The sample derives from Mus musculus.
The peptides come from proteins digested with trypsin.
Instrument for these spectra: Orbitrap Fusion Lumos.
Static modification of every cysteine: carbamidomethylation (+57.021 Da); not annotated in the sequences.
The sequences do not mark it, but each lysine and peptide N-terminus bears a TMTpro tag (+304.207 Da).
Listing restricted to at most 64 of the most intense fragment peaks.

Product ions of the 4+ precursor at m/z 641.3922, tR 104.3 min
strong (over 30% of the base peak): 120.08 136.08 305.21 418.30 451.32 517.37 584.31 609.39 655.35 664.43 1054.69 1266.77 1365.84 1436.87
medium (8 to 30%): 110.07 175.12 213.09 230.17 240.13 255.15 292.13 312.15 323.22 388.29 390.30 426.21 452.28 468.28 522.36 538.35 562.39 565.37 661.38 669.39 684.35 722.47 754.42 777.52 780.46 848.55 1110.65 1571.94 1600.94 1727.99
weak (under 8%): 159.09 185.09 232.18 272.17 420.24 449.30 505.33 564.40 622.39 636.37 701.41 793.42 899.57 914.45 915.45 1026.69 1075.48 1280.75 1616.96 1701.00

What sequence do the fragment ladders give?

The precursor appears at m/z 641.3922 with charge 4+; its neutral mass is 2561.540 Da.

y series, reading in from the C-terminus, initial value water plus a proton (19.018):
y1 451.32: +432.30 = K(+304.21)
y2 522.36: +71.04 = A
y3 609.39: +87.03 = S
y4 722.47: +113.08 = L/I
MH+ minus the last y ion: 1840.08 = an unread stretch

b ladder (N-terminus first), start = proton (1.007):
b1 452.28: +451.27 = F with the terminal +304.21
b2 565.37: +113.09 = L/I
b3 622.39: +57.02 = G
b4 1054.69: +432.30 = K(+304.21)
b6 1266.77: +212.08 = tentatively D + P, order unknown
b7 1365.84: +99.07 = V
b8 1436.87: +71.03 = A
b10 1727.99: +291.12 = tentatively Q + Y, order unknown

Across the two ladders, b 1727.99 to the complement of y 722.47: 113.09 = L/I

These singly charged ions give only part of the sequence: FLGK[212.08 Da]VA[291.12 Da]LLSAK. Mass does not tell L from I, so L stands for either.

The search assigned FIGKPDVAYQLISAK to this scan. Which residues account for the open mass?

212.08: PD, 212.080 by calculation
291.12: YQ, 291.122 by calculation
Calculated mass 2561.540 Da; observed 2561.540 Da.

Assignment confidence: 0.99
Peak identities: 120.08: imm(F), 136.08: imm(Y), 185.09: int PD-CO, 213.09: int PD, 292.13: int YQ, 305.21: intact tag, 451.32: y1, 452.28: b1, 505.33: y2-NH3, 522.36: y2, 565.37: b2, 609.39: y3, 622.39: b3, 722.47: y4, 1026.69: a4, 1054.69: b4, 1266.77: b6, 1365.84: b7, 1436.87: b8, 1727.99: b10